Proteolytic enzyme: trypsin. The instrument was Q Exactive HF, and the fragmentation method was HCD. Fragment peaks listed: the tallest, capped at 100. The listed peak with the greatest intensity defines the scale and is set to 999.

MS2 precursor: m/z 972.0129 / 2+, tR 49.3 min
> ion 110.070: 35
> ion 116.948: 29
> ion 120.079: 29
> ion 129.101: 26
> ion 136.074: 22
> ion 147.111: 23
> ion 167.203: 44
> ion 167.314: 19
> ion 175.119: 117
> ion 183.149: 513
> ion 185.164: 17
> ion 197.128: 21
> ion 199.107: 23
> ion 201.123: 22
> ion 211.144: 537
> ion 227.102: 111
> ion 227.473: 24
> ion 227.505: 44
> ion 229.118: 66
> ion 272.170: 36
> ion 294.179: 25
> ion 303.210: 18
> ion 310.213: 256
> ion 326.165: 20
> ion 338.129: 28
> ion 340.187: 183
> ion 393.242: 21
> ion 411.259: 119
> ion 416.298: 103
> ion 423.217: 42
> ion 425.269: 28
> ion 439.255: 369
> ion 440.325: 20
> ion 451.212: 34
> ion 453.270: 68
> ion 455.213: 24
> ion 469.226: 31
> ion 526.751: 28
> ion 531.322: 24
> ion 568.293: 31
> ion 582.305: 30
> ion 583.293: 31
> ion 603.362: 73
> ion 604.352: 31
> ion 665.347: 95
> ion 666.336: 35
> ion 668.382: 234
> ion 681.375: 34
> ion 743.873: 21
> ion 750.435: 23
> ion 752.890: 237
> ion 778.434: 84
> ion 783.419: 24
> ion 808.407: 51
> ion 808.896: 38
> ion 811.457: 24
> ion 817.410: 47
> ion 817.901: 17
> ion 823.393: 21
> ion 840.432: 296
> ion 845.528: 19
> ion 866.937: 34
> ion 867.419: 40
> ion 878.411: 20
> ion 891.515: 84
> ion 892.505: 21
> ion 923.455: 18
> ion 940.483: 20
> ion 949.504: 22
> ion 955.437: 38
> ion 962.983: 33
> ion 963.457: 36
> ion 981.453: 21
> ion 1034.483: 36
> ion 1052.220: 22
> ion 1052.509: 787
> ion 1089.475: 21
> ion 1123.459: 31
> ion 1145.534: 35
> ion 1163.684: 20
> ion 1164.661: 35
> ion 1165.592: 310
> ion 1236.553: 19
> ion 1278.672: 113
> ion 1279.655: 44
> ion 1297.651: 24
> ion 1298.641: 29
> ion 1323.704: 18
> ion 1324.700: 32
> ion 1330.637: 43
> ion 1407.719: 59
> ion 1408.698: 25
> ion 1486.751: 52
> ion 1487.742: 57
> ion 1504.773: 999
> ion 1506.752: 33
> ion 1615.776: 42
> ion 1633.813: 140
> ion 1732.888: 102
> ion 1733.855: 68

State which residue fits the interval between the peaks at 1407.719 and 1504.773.
The gap amounts to 97.054; the matching residue is proline (P) at residue mass 97.053.

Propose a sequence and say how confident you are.
PIVEPEILPDGDHDLKR (99%)

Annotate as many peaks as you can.
| m/z | ion |
|---|---|
| 110.070 | imm H |
| 175.119 | y1 |
| 183.149 | a2 |
| 199.107 | internal-EP-28 |
| 201.123 | internal-VE-28 |
| 211.144 | b2 |
| 227.102 | internal-EP |
| 229.118 | internal-VE |
| 303.210 | y2 |
| 310.213 | b3 |
| 340.187 | internal-PEI |
| 411.259 | a4 |
| 416.298 | y3 |
| 439.255 | b4 |
| 453.270 | internal-PEIL |
| 455.213 | internal-VEPE |
| 469.226 | y8-18^2 |
| 526.751 | y9^2 |
| 531.322 | y4 |
| 583.293 | y10^2 |
| 665.347 | b6 |
| 668.382 | y5 |
| 743.873 | y13-18^2 |
| 750.435 | a7 |
| 752.890 | y13^2 |
| 778.434 | b7 |
| 783.419 | y6 |
| 808.407 | y14-18^2 |
| 808.896 | y14-17^2 |
| 817.410 | y14^2 |
| 823.393 | y7-17 |
| 840.432 | y7 |
| 866.937 | y15^2 |
| 891.515 | b8 |
| 1034.483 | y9-18 |
| 1052.509 | y9 |
| 1165.592 | y10 |
| 1278.672 | y11 |
| 1407.719 | y12 |
| 1486.751 | y13-18 |
| 1487.742 | y13-17 |
| 1504.773 | y13 |
| 1633.813 | y14 |
| 1732.888 | y15 |